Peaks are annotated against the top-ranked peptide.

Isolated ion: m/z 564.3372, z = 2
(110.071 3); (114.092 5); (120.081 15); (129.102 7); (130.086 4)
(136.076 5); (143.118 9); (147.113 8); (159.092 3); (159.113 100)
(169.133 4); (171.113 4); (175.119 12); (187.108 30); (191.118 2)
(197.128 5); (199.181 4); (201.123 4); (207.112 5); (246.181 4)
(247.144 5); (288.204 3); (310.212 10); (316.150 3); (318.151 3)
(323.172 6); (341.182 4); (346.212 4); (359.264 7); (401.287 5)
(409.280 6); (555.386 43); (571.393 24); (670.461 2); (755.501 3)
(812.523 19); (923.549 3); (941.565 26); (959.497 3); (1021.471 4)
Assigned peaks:
147.113 → y1 +K
246.181 → y2 +V
359.264 → y3 +L
555.386 → y5 +PV
755.501 → y7 +SI
812.523 → y8 +G
941.565 → y9 +E
187.108 → b2 +SV
316.150 → b3 +E
129.102 → y1-H2O
130.086 → y1-NH3
923.549 → y9-H2O
159.113 → a2
169.133 → internal-PV-CO
197.128 → internal-PV
201.123 → internal-SI
310.212 → internal-IPV
409.280 → internal-PVLV
Call: SVEGSIPVLVK
Certainty: 0.99
Modifications: none; Calculated monoisotopic mass: 1126.6598 Da; Precursor error: +0.1 ppm; Bond coverage: 7 of 10; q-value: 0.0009; Source protein: ribose-5-phosphate isomerase (LOC100828827, I1GMM6); Position in protein: 187-197; Organism: Brachypodium distachyon; Order not shown by the fragments: S1-V2, S5-I6, P7-V8

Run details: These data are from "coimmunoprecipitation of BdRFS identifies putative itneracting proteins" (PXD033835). The sample comes from Brachypodium distachyon. Experimental condition: material: leaf; health: healthy; extract: co-immunoprecipitation eluate, in-gel trypsin digest. The digesting enzyme was trypsin. Instrument for these spectra: Q Exactive HF. Fragments with a clear isotope pattern were recalculated as singly charged ions.